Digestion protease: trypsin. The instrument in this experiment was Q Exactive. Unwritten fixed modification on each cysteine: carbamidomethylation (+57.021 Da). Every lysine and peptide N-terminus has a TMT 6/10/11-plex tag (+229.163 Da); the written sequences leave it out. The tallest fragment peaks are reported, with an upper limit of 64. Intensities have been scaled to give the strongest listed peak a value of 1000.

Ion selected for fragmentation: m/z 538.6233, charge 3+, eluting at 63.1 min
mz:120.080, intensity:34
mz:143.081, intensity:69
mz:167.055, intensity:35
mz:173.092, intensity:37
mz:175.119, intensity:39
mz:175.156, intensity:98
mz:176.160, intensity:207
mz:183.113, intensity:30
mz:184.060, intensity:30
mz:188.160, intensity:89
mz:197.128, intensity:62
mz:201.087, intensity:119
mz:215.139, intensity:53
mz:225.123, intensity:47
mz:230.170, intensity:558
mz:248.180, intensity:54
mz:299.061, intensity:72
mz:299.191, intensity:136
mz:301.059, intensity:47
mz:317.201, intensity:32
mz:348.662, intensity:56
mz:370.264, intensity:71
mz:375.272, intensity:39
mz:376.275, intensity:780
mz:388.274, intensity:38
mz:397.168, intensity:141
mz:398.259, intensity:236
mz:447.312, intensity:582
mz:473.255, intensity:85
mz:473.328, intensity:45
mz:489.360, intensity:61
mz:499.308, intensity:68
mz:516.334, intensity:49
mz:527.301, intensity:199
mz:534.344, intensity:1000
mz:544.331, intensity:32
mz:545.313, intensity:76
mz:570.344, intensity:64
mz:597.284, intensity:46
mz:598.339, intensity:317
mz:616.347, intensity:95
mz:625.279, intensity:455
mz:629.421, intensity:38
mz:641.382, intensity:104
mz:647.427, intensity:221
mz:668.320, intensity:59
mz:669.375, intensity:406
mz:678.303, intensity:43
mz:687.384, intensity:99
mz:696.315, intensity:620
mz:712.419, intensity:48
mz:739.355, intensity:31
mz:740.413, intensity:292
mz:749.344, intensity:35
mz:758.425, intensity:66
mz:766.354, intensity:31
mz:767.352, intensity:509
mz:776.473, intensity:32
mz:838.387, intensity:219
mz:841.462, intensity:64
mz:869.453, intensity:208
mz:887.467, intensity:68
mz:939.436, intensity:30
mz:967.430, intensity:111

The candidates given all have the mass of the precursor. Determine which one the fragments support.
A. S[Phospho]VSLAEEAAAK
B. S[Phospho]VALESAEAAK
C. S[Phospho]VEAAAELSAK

S[Phospho]VEAAAELSAK, candidate C. Matched fragment ions of the b and y series: 3 for A, 3 for B and 11 for C.

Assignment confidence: 99%
Annotation:
int AA: 143.081
int EA-CO: 173.092
int EA: 201.087
cleaved tag: 230.170
y1: 376.275
b1: 397.168
b2-H3PO4: 398.259
y2: 447.312
y3-H2O: 516.334
b3-H3PO4: 527.301
y3: 534.344
a3: 597.284
b4-H3PO4: 598.339
b3: 625.279
y4-H2O: 629.421
y4: 647.427
a4: 668.320
b5-H3PO4: 669.375
b4-H2O: 678.303
b4: 696.315
a5: 739.355
b6-H3PO4: 740.413
b5-H2O: 749.344
b5: 767.352
y5: 776.473
b6: 838.387
b7-H3PO4: 869.453
a7: 939.436
b7: 967.430